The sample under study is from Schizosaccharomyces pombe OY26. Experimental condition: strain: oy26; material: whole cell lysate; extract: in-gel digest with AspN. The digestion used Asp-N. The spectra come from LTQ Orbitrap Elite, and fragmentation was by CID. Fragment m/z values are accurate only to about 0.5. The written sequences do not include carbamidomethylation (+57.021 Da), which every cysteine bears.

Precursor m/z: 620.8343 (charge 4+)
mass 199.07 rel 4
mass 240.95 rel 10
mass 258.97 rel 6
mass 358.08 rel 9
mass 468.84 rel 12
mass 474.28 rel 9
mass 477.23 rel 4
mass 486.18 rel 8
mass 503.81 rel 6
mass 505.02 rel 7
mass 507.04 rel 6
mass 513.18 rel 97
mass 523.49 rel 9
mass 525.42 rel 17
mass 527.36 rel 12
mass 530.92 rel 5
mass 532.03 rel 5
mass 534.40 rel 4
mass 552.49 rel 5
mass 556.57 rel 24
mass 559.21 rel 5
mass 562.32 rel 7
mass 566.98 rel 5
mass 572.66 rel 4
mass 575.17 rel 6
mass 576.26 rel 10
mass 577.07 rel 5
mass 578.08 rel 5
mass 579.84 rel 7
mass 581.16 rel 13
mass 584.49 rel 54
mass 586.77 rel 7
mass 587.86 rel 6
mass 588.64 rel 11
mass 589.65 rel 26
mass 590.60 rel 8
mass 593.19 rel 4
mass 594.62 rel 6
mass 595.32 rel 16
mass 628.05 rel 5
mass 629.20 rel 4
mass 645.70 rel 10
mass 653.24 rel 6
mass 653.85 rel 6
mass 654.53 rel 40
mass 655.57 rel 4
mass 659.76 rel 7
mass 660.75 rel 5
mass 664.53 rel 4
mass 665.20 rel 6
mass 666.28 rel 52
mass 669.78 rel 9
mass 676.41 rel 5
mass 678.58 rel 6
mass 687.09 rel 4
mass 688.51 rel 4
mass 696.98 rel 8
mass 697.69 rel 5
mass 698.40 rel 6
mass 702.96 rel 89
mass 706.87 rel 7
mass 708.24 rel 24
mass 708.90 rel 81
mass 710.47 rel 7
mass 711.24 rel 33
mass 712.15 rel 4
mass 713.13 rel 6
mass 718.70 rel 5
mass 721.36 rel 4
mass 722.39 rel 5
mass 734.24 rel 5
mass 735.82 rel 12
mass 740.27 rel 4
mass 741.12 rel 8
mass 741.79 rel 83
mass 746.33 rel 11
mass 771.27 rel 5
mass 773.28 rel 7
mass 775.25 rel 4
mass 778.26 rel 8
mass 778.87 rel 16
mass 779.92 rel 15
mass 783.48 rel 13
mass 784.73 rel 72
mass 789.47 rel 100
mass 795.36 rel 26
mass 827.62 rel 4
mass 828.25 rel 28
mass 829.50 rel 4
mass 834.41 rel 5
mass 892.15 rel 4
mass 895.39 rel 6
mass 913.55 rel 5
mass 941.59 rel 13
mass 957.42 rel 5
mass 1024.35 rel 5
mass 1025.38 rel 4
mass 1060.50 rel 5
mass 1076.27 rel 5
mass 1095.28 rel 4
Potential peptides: {"(ac)-SEVQIVKSFLEELSKTPRNHP": "99%"}
Calculated monoisotopic mass: 2479.3071 Da
Precursor error: +0.4 ppm
Share of listed intensity explained: 34%
Bonds covered: 12 of 20
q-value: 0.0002
Precursor neutral mass: 2479.308 Da
Order not fixed by the main ion series: S1-E2, L13-K15, T16-H20
Peak assignments: 721.36 [y6]; 525.42 [y9^2 +LSK]; 654.53 [y11^2 +EE]; 711.24 [y12^2 +L]; 474.28 [y12^3]; 828.25 [y14^2 +SF]; 595.32 [y15^3 +K]; 941.59 [y16^2 +V]; 741.79 [y19^3 +VQI]; 258.97 [b2 +(ac)-SE]; 358.08 [b3 +V]; 486.18 [b4 +Q]; 698.40 [b6 +IV]; 913.55 [b8 +KS]; 1060.50 [b9 +F]; 789.47 [b20^3]; 240.95 [b2-H2O]; 523.49 [y13^3 or y4]; 784.73 [y13^2 or y20^3]